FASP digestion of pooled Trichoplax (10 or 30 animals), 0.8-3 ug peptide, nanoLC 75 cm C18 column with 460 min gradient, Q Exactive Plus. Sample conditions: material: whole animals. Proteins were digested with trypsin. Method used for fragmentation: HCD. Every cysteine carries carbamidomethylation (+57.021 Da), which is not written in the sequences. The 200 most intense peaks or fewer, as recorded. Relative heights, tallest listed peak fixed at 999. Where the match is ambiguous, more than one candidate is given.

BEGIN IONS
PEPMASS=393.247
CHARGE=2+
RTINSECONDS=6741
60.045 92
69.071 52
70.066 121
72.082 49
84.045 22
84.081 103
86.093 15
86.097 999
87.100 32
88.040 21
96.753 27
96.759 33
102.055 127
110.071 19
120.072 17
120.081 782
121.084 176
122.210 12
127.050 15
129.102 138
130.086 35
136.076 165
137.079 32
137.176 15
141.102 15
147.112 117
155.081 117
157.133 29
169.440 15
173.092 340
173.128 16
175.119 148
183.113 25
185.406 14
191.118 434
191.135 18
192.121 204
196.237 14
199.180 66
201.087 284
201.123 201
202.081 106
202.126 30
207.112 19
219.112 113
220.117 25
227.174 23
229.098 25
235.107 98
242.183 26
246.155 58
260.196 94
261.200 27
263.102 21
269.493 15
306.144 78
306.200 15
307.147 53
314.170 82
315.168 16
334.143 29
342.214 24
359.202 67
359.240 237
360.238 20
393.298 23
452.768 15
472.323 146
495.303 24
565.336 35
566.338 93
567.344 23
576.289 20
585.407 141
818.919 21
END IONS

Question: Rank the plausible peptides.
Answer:
1. AELILAR [almost certain]

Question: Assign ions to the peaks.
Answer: 86.097: immonium L/I, 173.092: a2+, 201.087: b2+, 359.240: y3+, 175.119: y1+, 472.323: y4+, 585.407: y5+, 102.055: immonium E, 314.170: b3+, 246.155: y2+, 87.100: immonium L/I 13C, 342.214: y3-NH3+, 84.045: immonium E-H2O